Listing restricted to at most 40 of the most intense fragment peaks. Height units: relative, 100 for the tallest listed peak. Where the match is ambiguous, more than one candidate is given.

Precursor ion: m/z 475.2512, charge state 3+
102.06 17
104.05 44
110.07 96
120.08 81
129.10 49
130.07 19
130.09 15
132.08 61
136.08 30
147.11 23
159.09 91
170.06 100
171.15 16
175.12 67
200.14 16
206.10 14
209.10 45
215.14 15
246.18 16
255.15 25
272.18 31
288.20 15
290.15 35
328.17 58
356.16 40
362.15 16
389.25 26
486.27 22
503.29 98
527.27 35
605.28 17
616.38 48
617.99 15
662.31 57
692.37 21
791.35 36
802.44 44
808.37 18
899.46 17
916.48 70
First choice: WLAHNGEINTLR
Confidence in the match: secure
Mods: none | Theoretical neutral mass: 1422.7368 Da | Error: -3.5 ppm | Cleavages seen: 8 of 11 | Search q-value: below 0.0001 | Source protein: Glutamate synthase [NADH] (GLT1, Q12680) | Position in protein: 287-298 | Protein's organism: Saccharomyces cerevisiae
Marked peaks: y1 175.12, y2 288.20, y3 389.25, y4 503.29, y5 616.38, y7 802.44, y8 916.48, y9^2 527.27, b7 808.37, y4-NH3 486.27, y8-NH3 899.46, b5-NH3 605.28, b6-NH3 662.31, b7-NH3 791.35, a2 272.18, internal AH 209.10, internal TL 215.14, immonium E 102.06, immonium H 110.07, immonium W 159.09

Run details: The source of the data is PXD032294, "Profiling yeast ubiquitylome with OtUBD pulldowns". Sample from Saccharomyces cerevisiae. Conditions of this sample: material: whole cell lysate, affinity pulldown eluate; medium: YPD; time: mid-exponential phase. Digestion enzyme: trypsin. The instrument was Q Exactive.